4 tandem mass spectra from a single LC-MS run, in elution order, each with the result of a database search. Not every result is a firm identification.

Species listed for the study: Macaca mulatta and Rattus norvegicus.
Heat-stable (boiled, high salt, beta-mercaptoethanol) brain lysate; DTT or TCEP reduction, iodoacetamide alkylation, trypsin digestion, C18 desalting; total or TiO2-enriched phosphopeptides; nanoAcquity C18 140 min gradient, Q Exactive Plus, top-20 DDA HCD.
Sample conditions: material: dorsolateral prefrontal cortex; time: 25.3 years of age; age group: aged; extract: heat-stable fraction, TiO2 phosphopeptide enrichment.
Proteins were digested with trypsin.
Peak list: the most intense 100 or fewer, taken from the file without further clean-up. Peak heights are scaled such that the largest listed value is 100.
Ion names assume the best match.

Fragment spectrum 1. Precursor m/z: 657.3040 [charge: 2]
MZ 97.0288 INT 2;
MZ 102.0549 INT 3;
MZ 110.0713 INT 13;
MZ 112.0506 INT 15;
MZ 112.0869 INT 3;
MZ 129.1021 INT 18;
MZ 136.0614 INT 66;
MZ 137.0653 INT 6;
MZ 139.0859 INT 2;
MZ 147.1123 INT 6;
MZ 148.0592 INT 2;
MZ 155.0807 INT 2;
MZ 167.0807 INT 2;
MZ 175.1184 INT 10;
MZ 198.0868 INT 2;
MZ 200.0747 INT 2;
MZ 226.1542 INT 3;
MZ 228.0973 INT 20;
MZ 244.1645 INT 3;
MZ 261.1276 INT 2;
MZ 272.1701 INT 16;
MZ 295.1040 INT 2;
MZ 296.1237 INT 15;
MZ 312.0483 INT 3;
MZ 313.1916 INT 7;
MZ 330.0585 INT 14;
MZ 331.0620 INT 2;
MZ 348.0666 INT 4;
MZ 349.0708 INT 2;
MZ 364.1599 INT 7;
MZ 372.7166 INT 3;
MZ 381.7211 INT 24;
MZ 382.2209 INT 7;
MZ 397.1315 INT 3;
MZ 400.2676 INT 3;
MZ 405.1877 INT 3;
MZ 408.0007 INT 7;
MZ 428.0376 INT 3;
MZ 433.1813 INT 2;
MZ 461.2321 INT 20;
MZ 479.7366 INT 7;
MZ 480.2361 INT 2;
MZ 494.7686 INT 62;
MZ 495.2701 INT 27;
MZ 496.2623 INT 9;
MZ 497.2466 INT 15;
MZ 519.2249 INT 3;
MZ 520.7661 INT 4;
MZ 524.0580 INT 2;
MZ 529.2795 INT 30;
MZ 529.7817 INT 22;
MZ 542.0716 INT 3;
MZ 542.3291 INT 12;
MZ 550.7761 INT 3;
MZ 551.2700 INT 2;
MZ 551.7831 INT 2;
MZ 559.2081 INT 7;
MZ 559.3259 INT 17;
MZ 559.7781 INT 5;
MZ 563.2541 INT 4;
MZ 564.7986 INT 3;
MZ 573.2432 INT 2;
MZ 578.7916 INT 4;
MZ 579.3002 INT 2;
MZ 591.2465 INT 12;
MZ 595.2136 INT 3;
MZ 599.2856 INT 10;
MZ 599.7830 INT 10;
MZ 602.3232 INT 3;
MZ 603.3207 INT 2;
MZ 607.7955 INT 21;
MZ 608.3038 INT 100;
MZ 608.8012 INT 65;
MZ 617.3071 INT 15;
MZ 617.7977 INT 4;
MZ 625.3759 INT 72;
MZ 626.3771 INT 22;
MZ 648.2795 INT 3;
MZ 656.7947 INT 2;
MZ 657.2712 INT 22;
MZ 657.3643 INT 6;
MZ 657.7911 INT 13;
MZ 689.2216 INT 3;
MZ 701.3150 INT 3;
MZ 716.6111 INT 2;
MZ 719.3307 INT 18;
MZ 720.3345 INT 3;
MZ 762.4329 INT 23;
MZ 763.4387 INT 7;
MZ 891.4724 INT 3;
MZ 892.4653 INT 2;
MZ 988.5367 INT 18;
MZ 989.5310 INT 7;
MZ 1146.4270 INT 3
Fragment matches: 625.3759 y5, 494.7686 y8(2+), 529.2795 y9-98(2+), 495.2701 y8(2+) isotope, 381.7211 y6(2+), 762.4329 y6, 626.3771 y5 isotope, 529.7817 y9-98(2+) isotope, 228.0973 b3-98, 988.5367 y8, 272.1701 y2, 110.0713 imm. H, 591.2465 b6-98, 175.1184 y1, 364.1599 internal-PEH, 763.4387 y6 isotope, 382.2209 y6(2+) isotope, 313.1916 y5(2+), 689.2216 b6, 112.0869 imm. R-17, 226.1542 internal-KP, 564.7986 y10-98(2+), 891.4724 y7, 400.2676 y3, 102.0549 imm. E
Assignment: SAS[Phospho]PEHPQKPR
Assignment confidence: 0.99
Could also be: nothing close

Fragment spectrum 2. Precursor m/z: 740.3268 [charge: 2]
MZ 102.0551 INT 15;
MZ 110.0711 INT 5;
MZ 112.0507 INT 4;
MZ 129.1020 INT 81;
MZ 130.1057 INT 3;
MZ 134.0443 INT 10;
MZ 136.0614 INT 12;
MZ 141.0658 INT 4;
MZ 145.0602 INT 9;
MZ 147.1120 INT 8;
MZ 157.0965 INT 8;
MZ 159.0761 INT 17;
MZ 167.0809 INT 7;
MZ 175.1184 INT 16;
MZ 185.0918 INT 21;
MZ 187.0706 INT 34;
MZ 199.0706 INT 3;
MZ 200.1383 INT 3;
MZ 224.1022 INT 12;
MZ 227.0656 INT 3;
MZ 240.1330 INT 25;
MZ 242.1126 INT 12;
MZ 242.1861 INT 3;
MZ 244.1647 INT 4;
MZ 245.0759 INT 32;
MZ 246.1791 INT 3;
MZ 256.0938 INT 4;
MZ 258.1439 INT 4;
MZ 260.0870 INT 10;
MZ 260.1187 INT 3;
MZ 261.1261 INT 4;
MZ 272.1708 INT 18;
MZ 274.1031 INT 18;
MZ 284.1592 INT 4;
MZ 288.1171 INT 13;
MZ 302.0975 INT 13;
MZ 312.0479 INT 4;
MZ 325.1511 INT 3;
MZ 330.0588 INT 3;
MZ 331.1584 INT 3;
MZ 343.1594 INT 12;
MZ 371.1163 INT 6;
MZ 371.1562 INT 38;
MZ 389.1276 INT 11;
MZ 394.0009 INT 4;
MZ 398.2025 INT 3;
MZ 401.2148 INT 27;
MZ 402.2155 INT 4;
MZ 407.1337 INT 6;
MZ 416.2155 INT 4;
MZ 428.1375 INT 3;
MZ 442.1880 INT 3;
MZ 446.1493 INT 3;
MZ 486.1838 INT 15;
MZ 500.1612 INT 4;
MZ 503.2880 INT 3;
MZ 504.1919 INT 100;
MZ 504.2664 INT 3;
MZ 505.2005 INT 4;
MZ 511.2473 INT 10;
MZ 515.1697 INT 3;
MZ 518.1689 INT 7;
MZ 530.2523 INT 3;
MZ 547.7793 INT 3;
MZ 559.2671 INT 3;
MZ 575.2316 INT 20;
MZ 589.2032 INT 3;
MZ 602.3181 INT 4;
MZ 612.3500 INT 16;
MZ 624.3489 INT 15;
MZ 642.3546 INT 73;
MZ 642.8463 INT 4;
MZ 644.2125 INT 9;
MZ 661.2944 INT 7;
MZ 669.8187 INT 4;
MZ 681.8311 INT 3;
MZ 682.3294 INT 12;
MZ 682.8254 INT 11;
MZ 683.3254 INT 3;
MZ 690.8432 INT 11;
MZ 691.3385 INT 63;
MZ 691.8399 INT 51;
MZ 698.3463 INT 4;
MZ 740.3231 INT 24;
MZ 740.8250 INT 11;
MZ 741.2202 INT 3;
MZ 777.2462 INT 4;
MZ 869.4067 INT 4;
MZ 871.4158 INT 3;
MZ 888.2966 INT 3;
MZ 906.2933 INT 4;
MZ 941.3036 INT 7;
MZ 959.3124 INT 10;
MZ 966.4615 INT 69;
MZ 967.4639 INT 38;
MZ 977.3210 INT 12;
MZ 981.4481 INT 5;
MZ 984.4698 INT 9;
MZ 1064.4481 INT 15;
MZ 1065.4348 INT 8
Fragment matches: 966.4615 y9-98, 691.3385 p-98(2+), 691.8399 p-98(2+) isotope, 967.4639 y9-98 isotope, 401.2148 y3, 740.3231 p(2+), 159.0761 b2, 175.1184 y1, 1064.4481 y9, 102.0551 imm. E, 288.1171 b3, 740.8250 p(2+) isotope, 661.2944 y11(2+), 981.4481 b10-98, 416.2155 b4, 141.0658 b2-18, 869.4067 y8-98, 402.2155 y3 isotope, 698.3463 y6-98, 398.2025 b4-18, 530.2523 y4, 547.7793 y10-98(2+)
Assignment: TGEKPNGS[Phospho]VEPER
Assignment confidence: 0.99
Could also be: nothing close

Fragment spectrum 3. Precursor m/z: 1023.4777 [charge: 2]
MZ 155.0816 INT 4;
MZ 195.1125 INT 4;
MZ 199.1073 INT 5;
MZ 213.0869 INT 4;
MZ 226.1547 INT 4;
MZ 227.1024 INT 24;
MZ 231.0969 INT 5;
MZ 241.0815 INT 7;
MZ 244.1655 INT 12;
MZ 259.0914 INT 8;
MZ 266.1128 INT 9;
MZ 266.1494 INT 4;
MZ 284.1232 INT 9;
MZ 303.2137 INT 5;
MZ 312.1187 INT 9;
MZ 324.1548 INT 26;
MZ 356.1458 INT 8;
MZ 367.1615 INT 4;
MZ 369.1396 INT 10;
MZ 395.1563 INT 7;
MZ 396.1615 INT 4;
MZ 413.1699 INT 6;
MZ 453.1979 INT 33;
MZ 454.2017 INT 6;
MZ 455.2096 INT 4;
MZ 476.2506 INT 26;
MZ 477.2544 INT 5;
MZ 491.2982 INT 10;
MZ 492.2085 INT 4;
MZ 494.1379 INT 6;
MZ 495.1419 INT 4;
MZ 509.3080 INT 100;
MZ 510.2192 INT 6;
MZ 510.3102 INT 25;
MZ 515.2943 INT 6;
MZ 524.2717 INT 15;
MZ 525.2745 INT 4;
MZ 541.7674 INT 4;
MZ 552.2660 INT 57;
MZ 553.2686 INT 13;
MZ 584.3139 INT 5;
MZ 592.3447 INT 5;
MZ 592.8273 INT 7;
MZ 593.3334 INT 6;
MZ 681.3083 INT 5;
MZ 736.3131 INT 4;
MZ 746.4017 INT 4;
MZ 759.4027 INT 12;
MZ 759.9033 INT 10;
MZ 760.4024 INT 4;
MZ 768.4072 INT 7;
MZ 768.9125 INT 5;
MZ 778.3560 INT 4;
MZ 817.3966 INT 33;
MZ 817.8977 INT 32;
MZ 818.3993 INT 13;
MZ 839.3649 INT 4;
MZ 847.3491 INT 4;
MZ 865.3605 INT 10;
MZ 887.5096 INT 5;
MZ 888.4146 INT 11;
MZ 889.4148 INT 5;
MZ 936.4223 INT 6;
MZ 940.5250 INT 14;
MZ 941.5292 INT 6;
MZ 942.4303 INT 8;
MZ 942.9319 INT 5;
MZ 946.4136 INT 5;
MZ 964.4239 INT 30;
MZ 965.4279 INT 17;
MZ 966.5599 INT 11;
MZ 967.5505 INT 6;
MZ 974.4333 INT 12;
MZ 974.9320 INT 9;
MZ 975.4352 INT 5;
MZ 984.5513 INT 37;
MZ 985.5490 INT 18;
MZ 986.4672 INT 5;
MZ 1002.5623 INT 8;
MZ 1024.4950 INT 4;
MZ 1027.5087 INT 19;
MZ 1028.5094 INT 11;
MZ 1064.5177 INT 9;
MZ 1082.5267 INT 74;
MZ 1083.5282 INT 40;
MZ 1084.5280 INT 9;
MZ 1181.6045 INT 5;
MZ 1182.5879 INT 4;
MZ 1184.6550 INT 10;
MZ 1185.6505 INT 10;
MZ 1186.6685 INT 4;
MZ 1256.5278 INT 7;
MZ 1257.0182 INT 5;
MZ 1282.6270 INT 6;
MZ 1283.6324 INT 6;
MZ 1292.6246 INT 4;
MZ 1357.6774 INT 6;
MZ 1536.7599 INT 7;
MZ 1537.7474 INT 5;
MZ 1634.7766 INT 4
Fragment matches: 509.3080 y5, 1082.5267 y10, 552.2660 internal-PPEEV, 1083.5282 y10 isotope, 984.5513 y10-98, 453.1979 internal-EPPE, 817.3966 y15(2+), 817.8977 y15(2+) isotope, 964.4239 b9, 324.1548 internal-PEP, 510.3102 y5 isotope, 227.1024 internal-PE, 985.5490 y10-98 isotope, 965.4279 b9 isotope, 818.3993 y15(2+) 2nd isotope, 553.2686 internal-PPEEV isotope, 244.1655 y2, 888.4146 y8, 865.3605 b8, 1084.5280 y10 2nd isotope, 266.1128 b3-18, 284.1232 b3, 1064.5177 y10-18, 259.0914 internal-EE, 356.1458 internal-PEE, 241.0815 internal-EE-18, 395.1563 b4-18, 768.4072 y15-98(2+), 454.2017 internal-EPPE isotope, 413.1699 b4, 510.2192 b5, 946.4136 b9-18, 1181.6045 y11, 768.9125 y15-98(2+) isotope, 231.0969 internal-EE-28, 199.1073 internal-PT, 889.4148 y8 isotope, 592.3447 y6-98, 736.3131 b7, 195.1125 internal-PP, 226.1547 y2-18, 847.3491 b8-18, 1292.6246 y12-18, 492.2085 b5-18, 541.7674 y10(2+), 266.1494 internal-PPA, 155.0816 internal-GP, 455.2096 internal-EPPE 2nd isotope
Assignment: EGPEPPEEVPPPTT[Phospho]PPAPK
Assignment confidence: 0.98
Could also be: nothing close

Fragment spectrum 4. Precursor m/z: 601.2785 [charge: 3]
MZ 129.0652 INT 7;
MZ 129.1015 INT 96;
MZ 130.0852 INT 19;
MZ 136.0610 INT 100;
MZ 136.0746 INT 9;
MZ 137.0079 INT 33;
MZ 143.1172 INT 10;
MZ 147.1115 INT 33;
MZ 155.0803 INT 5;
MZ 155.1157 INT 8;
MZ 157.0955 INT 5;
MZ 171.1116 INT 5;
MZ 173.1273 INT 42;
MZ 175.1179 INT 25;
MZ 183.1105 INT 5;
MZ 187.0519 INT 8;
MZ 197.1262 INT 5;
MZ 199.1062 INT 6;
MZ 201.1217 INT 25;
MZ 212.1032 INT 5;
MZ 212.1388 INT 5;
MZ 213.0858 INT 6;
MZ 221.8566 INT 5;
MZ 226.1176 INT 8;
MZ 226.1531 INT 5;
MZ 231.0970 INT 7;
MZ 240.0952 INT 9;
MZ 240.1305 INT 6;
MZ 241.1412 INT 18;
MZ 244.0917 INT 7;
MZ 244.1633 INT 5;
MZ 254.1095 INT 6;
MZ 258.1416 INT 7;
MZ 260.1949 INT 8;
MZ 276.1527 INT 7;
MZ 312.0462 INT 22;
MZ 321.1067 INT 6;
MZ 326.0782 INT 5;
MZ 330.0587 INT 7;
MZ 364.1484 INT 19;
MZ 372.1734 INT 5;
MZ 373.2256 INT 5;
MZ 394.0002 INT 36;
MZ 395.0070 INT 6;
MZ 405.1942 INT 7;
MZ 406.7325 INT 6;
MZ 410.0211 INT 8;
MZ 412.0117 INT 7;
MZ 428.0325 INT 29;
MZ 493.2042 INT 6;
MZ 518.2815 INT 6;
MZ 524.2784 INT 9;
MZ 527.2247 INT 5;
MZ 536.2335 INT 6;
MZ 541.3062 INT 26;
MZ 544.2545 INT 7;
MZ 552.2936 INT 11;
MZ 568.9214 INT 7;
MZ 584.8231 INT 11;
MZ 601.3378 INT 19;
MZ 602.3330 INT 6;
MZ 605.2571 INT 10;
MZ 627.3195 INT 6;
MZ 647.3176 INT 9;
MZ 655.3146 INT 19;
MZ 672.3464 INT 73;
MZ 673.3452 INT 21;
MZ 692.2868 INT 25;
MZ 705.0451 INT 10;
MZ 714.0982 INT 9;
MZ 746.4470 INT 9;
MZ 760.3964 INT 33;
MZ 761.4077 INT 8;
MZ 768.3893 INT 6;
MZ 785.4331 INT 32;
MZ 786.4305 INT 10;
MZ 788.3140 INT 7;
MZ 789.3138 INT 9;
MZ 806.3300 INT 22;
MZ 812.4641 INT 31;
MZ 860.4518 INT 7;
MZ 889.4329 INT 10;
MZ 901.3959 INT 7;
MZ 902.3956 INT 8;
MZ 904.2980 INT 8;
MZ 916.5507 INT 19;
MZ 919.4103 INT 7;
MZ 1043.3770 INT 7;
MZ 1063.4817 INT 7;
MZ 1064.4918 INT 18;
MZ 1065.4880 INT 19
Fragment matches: 129.1015 y1-18, 672.3464 b6, 147.1115 y1, 785.4331 b7, 541.3062 b5, 692.2868 y6-98, 806.3300 y7-98, 673.3452 b6 isotope, 655.3146 b6-17, 130.0852 y1-17, 786.4305 b7 isotope, 605.2571 y5-98, 524.2784 b5-17, 904.2980 y7, 919.4103 y8-98, 258.1416 y2-18, 405.1942 y3, 276.1527 y2, 536.2335 y4, 768.3893 b7-17
Assignment: KLQGNMLLNSS[Phospho]MEEK
Assignment confidence: 0.75
Could also be: KLQGNMLLNS[Phospho]SMEEK (0.20)